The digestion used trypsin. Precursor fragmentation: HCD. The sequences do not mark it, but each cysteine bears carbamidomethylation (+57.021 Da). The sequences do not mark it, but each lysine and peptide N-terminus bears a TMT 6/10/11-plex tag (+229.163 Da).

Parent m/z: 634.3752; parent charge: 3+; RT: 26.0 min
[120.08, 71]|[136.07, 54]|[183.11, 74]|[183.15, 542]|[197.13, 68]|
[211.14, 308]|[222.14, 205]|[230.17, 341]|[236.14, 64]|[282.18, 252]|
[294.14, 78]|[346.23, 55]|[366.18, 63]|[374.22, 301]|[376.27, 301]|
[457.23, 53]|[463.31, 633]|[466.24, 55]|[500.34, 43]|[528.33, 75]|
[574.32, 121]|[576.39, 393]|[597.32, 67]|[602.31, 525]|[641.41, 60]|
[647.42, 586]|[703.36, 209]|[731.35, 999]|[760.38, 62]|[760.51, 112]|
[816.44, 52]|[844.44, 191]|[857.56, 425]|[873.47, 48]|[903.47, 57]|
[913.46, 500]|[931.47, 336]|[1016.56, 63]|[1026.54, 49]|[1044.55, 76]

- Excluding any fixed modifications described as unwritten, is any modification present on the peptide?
  No modification to report.

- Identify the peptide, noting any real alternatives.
  GSPMEISLPIALSK
Certainty: 0.99
Close rivals: none

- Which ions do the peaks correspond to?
  183.15 [int(LP-CO)], 211.14 [int(LP)], 230.17 [tag ion], 282.18 [int(PIA)], 346.23 [a2], 374.22 [b2], 376.27 [y1], 463.31 [y2], 574.32 [a4], 576.39 [y3], 602.31 [b4], 647.42 [y4], 703.36 [a5], 731.35 [b5], 760.51 [y5], 816.44 [a6], 844.44 [b6], 857.56 [y6], 903.47 [a7], 913.46 [b7-H2O], 931.47 [b7], 1016.56 [a8], 1026.54 [b8-H2O], 1044.55 [b8]

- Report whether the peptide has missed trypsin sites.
  Missed sites: 0.

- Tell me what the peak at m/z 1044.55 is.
  At m/z 1044.55 the ion is b8, which denotes the first 8 residues (GSPMEISL), charge 1+.

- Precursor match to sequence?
  Using the theoretical m/z of 634.3776, one obtains an error of -3.8 ppm.

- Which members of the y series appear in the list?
  y1, y2, y3, y4, y5 and y6.